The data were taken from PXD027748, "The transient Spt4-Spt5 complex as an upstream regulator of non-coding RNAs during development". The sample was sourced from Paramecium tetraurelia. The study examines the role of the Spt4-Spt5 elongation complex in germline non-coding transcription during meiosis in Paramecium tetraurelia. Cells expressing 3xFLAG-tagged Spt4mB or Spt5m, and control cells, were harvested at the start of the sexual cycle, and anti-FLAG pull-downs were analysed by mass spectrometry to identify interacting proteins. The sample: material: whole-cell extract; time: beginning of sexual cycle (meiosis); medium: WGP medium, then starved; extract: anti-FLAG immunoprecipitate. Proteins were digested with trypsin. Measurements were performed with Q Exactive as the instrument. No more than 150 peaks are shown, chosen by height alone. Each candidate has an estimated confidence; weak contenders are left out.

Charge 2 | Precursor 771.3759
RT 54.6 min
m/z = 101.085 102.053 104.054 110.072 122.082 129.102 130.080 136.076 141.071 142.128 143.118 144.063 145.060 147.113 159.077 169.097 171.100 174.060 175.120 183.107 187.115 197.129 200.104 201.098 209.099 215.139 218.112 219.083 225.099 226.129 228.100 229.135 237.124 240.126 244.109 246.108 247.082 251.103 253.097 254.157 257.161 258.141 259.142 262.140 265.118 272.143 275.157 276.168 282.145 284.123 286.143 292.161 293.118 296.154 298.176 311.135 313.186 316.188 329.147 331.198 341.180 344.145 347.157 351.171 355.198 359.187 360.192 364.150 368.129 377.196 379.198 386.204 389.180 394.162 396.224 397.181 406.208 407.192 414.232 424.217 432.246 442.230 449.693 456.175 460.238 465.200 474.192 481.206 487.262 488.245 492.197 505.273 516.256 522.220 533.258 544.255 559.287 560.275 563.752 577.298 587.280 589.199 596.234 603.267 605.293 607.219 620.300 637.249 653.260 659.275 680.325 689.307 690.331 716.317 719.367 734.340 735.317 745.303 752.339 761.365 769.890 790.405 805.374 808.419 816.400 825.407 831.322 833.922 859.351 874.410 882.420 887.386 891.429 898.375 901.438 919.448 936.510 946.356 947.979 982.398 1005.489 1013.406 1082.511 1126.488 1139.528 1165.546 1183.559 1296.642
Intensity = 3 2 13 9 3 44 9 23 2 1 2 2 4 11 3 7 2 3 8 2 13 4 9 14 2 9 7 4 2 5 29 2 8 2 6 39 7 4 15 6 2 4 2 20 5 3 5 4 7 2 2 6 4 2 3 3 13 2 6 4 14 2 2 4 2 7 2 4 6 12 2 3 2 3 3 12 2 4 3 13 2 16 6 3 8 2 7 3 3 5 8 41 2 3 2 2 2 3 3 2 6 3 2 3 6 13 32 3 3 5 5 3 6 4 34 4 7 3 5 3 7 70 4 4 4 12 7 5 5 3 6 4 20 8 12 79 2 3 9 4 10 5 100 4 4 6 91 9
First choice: SGTLTYEAVDQTTR
Reliability: near certain
Chemical formula: C64H104N18O26 | Mass error: +0.2 ppm | Share of listed intensity explained: 53% | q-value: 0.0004 | Measured neutral mass: 1540.737 Da
Assignments:
136.076  imm Y
145.060  b2
159.077  int. GT
175.120  y1
197.129  int. TL-H2O
215.139  int. TL
218.112  a3
228.100  b3-H2O
237.124  int. TY-CO
246.108  b3
265.118  int. TY
276.168  y2
298.176  int. TLT-H2O
316.188  int. TLT
341.180  b4-H2O
364.150  int. YEA
394.162  int. TYE
432.246  a5
442.230  b5-H2O
460.238  b5
465.200  int. TYEA
487.262  y4-H2O
488.245  y4-NH3
505.273  y4
605.293  b6-H2O
620.300  y5
719.367  y6
734.340  b7-H2O
752.339  b7
790.405  y7
805.374  b8-H2O
901.438  y8-H2O
919.448  y8
1082.511  y9
1165.546  b11
1183.559  y10
1296.642  y11